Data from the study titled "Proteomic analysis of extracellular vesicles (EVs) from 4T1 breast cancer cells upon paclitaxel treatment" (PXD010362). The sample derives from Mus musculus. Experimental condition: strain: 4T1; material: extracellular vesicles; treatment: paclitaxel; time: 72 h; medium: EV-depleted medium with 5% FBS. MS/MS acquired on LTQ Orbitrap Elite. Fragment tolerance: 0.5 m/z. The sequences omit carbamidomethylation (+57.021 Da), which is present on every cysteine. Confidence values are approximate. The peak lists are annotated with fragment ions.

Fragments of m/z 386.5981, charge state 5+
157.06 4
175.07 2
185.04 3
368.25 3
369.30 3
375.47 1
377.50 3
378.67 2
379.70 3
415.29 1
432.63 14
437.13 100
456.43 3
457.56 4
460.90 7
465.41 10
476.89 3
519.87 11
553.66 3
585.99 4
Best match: no peptide assigned
Precursor neutral mass: 1927.954 Da